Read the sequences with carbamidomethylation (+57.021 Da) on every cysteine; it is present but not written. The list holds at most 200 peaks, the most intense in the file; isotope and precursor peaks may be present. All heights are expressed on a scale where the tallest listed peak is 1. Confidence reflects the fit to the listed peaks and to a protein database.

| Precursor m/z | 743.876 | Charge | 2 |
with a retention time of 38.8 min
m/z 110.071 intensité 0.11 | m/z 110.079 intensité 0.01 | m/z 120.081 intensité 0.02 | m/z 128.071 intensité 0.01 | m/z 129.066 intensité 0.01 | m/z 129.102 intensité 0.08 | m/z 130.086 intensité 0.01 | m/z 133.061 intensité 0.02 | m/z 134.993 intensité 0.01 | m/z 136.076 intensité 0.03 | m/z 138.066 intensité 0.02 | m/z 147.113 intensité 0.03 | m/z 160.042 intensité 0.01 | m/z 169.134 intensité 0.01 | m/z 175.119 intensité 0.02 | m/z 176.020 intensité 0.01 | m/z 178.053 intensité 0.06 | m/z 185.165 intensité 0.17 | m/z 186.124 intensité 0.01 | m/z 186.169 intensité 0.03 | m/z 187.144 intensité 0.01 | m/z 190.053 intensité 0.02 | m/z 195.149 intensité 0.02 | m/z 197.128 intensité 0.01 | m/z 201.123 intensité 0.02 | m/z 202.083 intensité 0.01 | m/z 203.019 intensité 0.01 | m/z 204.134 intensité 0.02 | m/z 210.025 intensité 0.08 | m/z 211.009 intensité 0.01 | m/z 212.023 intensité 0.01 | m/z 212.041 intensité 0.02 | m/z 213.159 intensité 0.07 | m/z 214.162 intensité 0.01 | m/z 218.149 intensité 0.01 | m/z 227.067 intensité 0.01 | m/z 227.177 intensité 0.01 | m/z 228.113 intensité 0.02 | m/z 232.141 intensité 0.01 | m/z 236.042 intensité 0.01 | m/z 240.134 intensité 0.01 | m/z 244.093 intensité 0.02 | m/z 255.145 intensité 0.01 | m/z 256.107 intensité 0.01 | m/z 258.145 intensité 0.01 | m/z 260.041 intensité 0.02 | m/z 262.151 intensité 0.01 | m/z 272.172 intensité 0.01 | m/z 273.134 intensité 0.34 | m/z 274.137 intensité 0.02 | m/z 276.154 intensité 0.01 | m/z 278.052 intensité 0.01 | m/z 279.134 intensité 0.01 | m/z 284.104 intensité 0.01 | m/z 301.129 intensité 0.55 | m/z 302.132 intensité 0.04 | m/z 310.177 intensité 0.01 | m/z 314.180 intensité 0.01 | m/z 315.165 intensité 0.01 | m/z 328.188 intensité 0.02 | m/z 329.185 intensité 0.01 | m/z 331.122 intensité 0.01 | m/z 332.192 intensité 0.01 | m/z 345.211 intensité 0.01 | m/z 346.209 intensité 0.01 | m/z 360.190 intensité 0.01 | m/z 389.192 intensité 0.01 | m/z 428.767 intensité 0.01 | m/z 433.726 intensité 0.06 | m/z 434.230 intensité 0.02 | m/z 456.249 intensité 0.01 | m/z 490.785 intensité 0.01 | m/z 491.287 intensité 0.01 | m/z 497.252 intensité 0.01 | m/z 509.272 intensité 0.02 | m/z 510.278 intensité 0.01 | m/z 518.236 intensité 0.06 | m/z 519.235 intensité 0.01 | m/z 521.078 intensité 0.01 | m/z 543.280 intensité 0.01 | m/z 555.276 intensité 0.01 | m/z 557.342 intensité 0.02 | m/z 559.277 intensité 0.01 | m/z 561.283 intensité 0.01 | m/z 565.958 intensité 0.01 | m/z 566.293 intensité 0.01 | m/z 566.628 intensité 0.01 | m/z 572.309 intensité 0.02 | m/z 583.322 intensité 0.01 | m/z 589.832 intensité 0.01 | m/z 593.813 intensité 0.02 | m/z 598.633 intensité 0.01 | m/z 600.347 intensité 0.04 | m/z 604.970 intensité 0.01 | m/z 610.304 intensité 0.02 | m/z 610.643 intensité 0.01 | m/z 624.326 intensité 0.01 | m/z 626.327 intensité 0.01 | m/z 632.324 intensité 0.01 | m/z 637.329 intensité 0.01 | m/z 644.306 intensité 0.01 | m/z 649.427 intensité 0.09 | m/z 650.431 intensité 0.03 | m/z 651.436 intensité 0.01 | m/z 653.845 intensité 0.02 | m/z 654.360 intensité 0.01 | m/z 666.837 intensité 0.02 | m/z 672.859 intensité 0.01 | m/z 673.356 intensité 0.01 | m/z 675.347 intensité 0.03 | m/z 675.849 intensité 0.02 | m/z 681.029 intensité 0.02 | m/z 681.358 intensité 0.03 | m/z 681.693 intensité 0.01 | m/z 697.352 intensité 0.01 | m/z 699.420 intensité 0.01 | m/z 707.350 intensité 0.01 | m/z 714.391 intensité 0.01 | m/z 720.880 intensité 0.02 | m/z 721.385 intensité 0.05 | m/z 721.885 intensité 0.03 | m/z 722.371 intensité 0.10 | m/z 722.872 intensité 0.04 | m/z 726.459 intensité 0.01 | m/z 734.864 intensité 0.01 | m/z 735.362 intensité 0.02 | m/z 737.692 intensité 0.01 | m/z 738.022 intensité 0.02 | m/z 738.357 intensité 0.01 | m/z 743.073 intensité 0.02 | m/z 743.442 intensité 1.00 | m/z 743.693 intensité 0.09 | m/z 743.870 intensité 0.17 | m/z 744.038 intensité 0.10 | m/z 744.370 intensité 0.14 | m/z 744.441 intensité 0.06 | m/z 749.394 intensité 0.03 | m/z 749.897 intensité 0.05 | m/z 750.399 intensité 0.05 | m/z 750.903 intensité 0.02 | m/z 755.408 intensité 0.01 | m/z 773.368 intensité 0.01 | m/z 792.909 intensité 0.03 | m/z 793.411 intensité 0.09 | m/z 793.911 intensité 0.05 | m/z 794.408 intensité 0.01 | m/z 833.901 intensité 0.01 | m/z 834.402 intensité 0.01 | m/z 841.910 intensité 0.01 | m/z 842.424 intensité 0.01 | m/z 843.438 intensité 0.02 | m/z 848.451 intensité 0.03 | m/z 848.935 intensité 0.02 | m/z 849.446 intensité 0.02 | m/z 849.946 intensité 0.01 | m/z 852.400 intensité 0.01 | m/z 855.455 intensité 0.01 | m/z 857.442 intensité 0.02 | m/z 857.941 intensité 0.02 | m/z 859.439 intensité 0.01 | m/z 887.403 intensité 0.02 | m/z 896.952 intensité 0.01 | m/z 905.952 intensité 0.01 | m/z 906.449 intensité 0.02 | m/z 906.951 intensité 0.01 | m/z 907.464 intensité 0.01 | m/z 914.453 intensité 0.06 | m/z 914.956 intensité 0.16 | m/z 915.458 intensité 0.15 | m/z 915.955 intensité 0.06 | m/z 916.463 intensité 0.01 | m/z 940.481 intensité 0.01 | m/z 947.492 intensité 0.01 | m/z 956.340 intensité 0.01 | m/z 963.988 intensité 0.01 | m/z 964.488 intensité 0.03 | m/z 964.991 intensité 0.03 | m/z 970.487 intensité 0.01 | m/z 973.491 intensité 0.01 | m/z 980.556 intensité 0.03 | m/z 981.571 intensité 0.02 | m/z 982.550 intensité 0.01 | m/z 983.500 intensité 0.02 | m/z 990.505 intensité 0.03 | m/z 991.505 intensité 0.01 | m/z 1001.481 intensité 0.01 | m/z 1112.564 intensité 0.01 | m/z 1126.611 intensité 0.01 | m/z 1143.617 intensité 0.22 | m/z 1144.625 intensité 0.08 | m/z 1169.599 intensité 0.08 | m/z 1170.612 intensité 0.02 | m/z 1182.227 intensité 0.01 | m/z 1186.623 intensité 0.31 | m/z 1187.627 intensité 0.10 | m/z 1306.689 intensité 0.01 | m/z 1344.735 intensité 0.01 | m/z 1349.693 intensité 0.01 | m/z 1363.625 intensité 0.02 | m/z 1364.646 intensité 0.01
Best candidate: HYPVFENPK[+43.0058]QGK, 0.85
PTMs: carbamylation on K9
Chemical formula: C68H99N19O19
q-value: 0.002
Precursor neutral mass: 1485.737 Da
Order taken from the database: P3-V4, P8-K9
Labelled peaks:
110.071,H immonium
120.081,F immonium
129.102,y1-H2O
130.086,y1-NH3
136.076,Y immonium
147.113,y1
169.134,internal-PV-CO
186.124,y2-H2O
197.128,internal-PV
204.134,y2
244.093,internal-EN
273.134,a2
274.137,a2 isotope
301.129,b2
302.132,b2 isotope
314.180,y3-H2O
315.165,y3-NH3
332.192,y3
360.190,internal-YPV
497.252,b4
583.322,y5-NH3
593.813,y10(2+)
600.347,y5
666.837,y11-NH3(2+)
675.347,y11(2+)
675.849,y11(2+) isotope
697.352,y6-NH3
714.391,y6
734.864,parent-H2O(2+)
735.362,parent-NH3(2+)
773.368,b6
843.438,y7
887.403,b7
973.491,y8-NH3
990.505,y8
991.505,y8 isotope
1169.599,y10-NH3
1170.612,y10-NH3 isotope
1186.623,y10
1187.627,y10 isotope
1349.693,y11

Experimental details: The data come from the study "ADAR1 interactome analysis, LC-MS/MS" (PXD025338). Species sampled: Homo sapiens. Sample conditions: strain: HEK-293T; material: cells. Proteins were subjected to digestion with trypsin. The instrument was Q Exactive, and the fragmentation method was HCD.